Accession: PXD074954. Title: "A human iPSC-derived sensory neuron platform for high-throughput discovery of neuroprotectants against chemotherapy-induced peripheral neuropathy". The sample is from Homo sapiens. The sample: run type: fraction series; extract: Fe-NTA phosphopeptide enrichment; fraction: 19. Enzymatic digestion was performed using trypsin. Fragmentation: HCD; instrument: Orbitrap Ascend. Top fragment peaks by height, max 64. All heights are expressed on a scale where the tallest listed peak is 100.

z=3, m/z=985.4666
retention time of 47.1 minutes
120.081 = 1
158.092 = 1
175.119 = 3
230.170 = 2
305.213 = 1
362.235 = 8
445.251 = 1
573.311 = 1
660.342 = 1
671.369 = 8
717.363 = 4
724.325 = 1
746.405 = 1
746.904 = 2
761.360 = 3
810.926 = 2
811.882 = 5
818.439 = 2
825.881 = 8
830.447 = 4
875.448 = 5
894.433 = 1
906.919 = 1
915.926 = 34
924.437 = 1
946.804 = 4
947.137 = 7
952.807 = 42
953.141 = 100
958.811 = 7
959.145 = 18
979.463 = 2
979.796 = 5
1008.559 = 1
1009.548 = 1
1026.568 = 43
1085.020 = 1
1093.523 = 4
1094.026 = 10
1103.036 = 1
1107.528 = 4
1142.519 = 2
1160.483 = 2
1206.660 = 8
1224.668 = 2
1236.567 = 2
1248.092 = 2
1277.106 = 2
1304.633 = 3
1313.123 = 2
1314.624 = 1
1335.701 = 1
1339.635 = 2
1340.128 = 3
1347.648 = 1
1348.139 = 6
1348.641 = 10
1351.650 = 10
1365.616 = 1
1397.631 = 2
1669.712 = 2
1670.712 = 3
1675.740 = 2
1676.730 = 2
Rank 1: (tmtpro)-GPPDFSSDEEREPT(ph)PVLGSGAAAAGR (prob. 0.99)
Mods: a TMTpro tag on the N-terminus and phosphorylation on T14
Calculated monoisotopic mass: 2953.3779 Da
Precursor mass error: +0.0 ppm
Share of listed intensity explained: 76%
Cleavages seen: 15 of 25
Species: Homo sapiens
Observed mass: 2953.378 Da
Stretches of unproven order: P2-D4, S6-D8, P13-T14, P15-V16, G20-A21, A22-G25
Fragment matches:
120.081: immonium F
158.092: y1-NH3
175.119: y1
305.213: cleaved tag
362.235: b1
445.251: y5
573.311: y7
660.342: y8
671.369: b4
717.363: y9
746.405: y16-H3PO4(2+)
746.904: y16-H3PO4(2+)+i
761.360: b11(2+)
810.926: y17-H3PO4(2+)
818.439: b5
825.881: b12(2+)
830.447: y10
875.448: y18-H3PO4(2+)
915.926: b14-H3PO4(2+)
924.437: y18(2+)
952.807: prec-H3PO4(3+)
953.141: prec-H3PO4(3+)+i
979.463: prec-H2O(3+)
979.796: prec-NH3(3+)
1008.559: y12-H2O
1009.548: y12-NH3
1026.568: y12
1093.523: y22-H3PO4(2+)
1094.026: y22-H3PO4(2+)+i
1107.528: b8
1142.519: y22(2+)
1206.660: y14-H3PO4
1236.567: b9
1248.092: y25-H3PO4(2+)
1304.633: y14
1335.701: y15-H3PO4
1365.616: b10